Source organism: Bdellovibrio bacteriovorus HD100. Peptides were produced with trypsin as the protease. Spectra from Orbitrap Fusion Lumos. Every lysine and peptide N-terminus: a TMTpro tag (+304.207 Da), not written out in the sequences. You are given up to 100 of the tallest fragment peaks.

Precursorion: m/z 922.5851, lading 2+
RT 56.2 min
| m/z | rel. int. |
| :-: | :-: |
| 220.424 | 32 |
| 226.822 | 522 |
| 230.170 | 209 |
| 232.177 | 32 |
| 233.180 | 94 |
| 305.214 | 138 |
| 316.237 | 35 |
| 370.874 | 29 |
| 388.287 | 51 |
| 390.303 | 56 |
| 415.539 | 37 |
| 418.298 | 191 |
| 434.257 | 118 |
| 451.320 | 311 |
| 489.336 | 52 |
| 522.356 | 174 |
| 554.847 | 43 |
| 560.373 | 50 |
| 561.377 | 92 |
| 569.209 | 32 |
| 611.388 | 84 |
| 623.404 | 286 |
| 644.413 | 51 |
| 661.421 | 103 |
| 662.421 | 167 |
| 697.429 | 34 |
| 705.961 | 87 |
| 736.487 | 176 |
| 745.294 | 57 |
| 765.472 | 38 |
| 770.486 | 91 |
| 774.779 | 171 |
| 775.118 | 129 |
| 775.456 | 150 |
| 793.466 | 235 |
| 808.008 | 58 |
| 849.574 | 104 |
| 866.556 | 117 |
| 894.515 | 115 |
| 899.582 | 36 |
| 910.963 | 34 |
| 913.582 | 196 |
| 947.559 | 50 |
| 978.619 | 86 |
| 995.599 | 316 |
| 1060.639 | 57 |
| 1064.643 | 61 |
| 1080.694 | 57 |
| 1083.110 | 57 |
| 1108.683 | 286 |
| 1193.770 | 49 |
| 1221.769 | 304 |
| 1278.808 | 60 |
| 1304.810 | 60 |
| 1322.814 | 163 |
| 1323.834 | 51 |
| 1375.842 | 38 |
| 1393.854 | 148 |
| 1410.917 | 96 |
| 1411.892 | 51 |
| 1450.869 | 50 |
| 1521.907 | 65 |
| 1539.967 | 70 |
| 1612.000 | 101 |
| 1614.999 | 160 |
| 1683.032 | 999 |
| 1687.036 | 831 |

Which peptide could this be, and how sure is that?
* EKEILTAK (99%)

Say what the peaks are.
305.214 (intact tag); 434.257 (b1); 451.320 (y1); 522.356 (y2); 554.847 (b4^2+); 611.388 (b5^2+); 623.404 (y3); 697.429 (b7^2+); 705.961 (y7^2+); 736.487 (y4); 849.574 (y5); 866.556 (b2); 913.582 (precursor-H2O^2+); 978.619 (y6); 995.599 (b3); 1080.694 (a4); 1108.683 (b4); 1193.770 (a5); 1221.769 (b5); 1304.810 (b6-H2O); 1322.814 (b6); 1375.842 (b7-H2O); 1393.854 (b7); 1410.917 (y7)

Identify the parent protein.
Elongation factor Ts (tsf, P61331), residues 213 to 220.

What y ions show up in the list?
y1, y2, y3, y4, y5, y6 and y7.

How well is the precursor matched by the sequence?
Using the theoretical m/z of 922.5873, one obtains an error of -2.4 ppm.

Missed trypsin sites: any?
The peptide has 1, after K2.